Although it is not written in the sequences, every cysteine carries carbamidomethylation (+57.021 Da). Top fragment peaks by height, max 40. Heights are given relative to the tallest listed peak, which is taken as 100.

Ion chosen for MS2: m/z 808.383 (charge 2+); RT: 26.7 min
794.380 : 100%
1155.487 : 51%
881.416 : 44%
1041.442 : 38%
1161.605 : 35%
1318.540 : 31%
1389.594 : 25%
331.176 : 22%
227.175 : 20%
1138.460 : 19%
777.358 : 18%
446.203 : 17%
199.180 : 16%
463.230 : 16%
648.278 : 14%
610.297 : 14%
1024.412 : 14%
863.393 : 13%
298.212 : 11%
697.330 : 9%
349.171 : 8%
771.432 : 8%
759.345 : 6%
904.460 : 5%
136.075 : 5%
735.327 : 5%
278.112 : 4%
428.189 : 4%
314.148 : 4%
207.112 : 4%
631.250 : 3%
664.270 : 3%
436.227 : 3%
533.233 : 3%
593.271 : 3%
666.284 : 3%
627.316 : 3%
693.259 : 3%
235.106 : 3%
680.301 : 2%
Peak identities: 463.230 = y(3), 610.297 = y(4), 697.330 = y(5), 794.380 = y(6), 881.416 = y(7), 1041.442 = y(8), 1155.487 = y(9), 1318.540 = y(10), 1389.594 = y(11), 227.175 = b(2), 298.212 = b(3), 331.176 = y(2)-H2O, 446.203 = y(3)-NH3, 593.271 = y(4)-NH3, 680.301 = y(5)-NH3, 777.358 = y(6)-NH3, 1024.412 = y(8)-NH3, 1138.460 = y(9)-NH3, 199.180 = a(2), 207.112 = internal AY-CO, 235.106 = internal AY, 278.112 = internal YN, 648.278 = internal PSFNW(ox), 136.075 = Y immonium
Top candidate: LLAYNCSPSFNW(ox)K 75%

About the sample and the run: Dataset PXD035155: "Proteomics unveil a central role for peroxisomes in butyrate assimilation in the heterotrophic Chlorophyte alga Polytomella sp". The biological material was derived from Polytomella sp. SAG 198.80. Proteolytic enzyme: trypsin. Instrument: Q Exactive HF.